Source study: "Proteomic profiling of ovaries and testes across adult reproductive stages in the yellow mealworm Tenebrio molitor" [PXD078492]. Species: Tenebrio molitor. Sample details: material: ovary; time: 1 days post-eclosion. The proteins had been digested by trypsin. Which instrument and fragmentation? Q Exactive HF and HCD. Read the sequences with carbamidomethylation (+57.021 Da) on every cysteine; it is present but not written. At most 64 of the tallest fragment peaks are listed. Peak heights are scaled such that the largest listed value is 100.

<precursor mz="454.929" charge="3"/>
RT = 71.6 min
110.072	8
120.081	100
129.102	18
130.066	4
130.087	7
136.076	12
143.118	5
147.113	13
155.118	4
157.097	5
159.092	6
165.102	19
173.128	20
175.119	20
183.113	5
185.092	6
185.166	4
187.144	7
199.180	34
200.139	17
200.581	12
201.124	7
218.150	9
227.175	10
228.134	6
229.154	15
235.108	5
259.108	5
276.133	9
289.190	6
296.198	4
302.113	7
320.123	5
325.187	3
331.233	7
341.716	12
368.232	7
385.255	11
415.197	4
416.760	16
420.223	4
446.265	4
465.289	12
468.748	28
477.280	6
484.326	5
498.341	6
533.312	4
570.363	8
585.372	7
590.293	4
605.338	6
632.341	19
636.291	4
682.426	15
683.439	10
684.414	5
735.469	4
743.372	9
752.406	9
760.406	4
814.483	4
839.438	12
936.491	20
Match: LLSLPSFQSSKR (near certain)
Mods: none
Intensity explained: 37%
Bonds covered: 7 of 11
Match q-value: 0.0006
Source protein: 5-formyltetrahydrofolate cyclo-ligase (GEV33_011089, A0A8J6L8F7)
Protein positions: 38-49
Species: Tenebrio molitor
Order not shown by the fragments: S3-L4, S9-K11
Fragment annotation:
immonium F: 120.081
y(1)+: 175.119
a(2)+: 199.180
b(2)+: 227.175
b(3)-H2O+: 296.198
y(7)++: 420.223
y(8)++: 468.748
y(4)+: 477.280
y(5)+: 605.338
y(6)+: 752.406
y(7)+: 839.438
y(8)+: 936.491